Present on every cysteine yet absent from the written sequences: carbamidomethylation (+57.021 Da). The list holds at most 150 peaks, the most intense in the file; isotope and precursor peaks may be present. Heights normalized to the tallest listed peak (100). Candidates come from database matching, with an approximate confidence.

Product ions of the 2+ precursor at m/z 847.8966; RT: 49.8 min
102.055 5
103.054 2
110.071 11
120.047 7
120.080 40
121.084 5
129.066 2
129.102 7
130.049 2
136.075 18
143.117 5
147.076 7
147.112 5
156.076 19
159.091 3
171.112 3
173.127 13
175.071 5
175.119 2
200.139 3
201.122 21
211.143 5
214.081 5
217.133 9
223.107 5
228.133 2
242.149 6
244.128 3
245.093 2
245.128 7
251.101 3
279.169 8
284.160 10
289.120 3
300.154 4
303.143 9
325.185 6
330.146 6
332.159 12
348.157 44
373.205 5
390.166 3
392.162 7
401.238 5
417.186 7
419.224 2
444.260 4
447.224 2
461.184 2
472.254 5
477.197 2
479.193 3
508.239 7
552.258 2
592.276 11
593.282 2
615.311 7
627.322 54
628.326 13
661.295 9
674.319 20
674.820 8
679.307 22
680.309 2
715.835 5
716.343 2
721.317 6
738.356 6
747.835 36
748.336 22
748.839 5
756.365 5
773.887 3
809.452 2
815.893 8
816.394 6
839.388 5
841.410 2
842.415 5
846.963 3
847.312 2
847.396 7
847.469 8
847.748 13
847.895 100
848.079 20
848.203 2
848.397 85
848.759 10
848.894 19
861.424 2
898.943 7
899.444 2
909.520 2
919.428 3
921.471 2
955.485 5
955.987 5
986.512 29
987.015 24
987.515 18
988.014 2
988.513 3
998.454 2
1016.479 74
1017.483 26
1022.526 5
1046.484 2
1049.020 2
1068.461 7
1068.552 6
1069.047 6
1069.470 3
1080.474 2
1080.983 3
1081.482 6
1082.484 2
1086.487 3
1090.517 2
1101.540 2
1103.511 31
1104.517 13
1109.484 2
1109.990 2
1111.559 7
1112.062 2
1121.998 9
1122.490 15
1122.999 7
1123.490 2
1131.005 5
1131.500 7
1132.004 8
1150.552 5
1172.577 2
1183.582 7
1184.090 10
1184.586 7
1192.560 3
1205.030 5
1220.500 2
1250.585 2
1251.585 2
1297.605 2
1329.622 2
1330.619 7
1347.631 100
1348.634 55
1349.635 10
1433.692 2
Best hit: SLM(ox)PFSPYEPLNFH
Confidence: 99%
Modifications: oxidation on M3
Calculated mass: 1693.7810 Da
Precursor mass error: -1.4 ppm
Matched intensity: 70%
Order not shown by the fragments: S1-L2, P10-L11
Fragment ions: 156.076 y1, 303.143 y2, 417.186 y3, 627.322 y5, 756.365 y6, 919.428 y7, 1016.479 y8, 1103.511 y9, 552.258 y9^2, 1250.585 y10, 1347.631 y11, 674.319 y11^2, 747.835 y12^2, 201.122 b2, 348.157 b3, 592.276 b5, 679.307 b6, 1068.461 b9, 738.356 y6-18, 1086.487 y9-17, 1329.622 y11-18, 715.835 y12-64^2, 284.160 b3-64, 330.146 b3-18, 615.311 b6-64, 661.295 b6-18, 173.127 a2, 815.893 parent-64^2, 839.388 parent-17^2, 847.895 parent^2, 200.139 int. LN-28, 211.143 int. PL, 217.133 int. PF-28, 228.133 int. LN, 245.093 int. M(ox)P, 245.128 int. PF, 325.185 int. PLN, 332.159 int. PFS, 390.166 int. PYE, 392.162 int. M(ox)PF, 472.254 int. PLNF, 477.197 int. SPYE, 479.193 int. M(ox)PFS, 721.317 int. PFSPYE, 102.055 imm. E, 110.071 imm. H, 120.080 imm. F, 136.075 imm. Y, 121.084 imm. F isotope, 593.282 b5 isotope, 628.326 y5 isotope, 674.820 y11^2 isotope, 680.309 b6 isotope, 716.343 y12-64^2 isotope, 748.336 y12^2 isotope, 748.839 y12^2 2nd isotope, 816.394 parent-64^2 isotope, 848.397 parent^2 isotope, 848.894 parent^2 2nd isotope, 1017.483 y8 isotope, 1069.470 b9 isotope, 1104.517 y9 isotope, 1251.585 y10 isotope, 1348.634 y11 isotope, 1349.635 y11 2nd isotope

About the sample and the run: Sample source (organism): Homo sapiens. The study characterizes chondroitin sulfate linkage and heavy-chain cross-linkage region glycopeptides of the inter-alpha-trypsin inhibitor complex (bikunin) from human plasma, urine and cerebrospinal fluid. Tryptic glycopeptides were enriched by strong anion exchange with stepwise NaCl elution, partially depolymerized with chondroitinase ABC, and analyzed by LC-MS/MS under varying HCD conditions, including sodium adduct analysis and beta elimination. Sample details: material: urine. Fragmentation used: HCD.